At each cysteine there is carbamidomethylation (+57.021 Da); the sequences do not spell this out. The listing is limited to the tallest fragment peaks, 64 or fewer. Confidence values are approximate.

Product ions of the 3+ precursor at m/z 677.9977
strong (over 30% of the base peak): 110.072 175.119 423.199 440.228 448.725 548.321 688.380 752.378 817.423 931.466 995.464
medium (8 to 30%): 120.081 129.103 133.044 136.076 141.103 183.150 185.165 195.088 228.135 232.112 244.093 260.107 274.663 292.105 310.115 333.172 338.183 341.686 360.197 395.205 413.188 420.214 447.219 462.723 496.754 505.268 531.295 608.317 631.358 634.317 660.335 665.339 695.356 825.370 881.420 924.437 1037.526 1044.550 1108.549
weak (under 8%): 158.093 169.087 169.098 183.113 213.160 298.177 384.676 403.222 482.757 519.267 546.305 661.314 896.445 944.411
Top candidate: HGDIK(+114.04)CVLNEGM(+15.99)PIYR [0.99]
Precursor error: +2.3 ppm; Matched intensity: 74%; Protein: DnaJ homolog subfamily A member 1 (DNAJA1, P31689); Residues: 297-312
Peaks accounted for:
y4 548.321
imm(H) 110.072
y8-CH4SO 931.466
y1 175.119
y6-CH4SO 688.380
y6 752.378
b4 423.199
y7-CH4SO 817.423
y8 995.464
b3 310.115
internal-CV-CO 232.112
b5 665.339
y9-CH4SO 1044.550
b2 195.088
y7 881.420
y2 338.183
b6^2 413.188
b7 924.437
internal-CV 260.107
y9 1108.549
imm(C(cam)) 133.044
b6 825.370
a4 395.205
y4^2 274.663
b7^2 462.723
y5 695.356
internal-VL-CO 185.165
y5-CH4SO 631.358
y4-NH3 531.295
b8 1037.526
b5^2 333.172
internal-LN 228.135
internal-NE 244.093
b3-H2O 292.105
imm(Y) 136.076
y1-NH3 158.093
b8^2 519.267
a7 896.445
internal-VL 213.160

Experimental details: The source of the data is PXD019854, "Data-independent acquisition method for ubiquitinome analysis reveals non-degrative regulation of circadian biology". Sample organism: Homo sapiens. Sample conditions: strain: U2OS; material: cells; treatment: MG132 (proteasome inhibitor); dose: 10 µM; time: 4 h; medium: DMEM with 10% fetal bovine serum; extract: diGly (K-ε-GG) antibody enrichment; fraction: pool P2. For digestion, trypsin was used. The peptide ions were fragmented by HCD; the mass spectrometer was Q Exactive.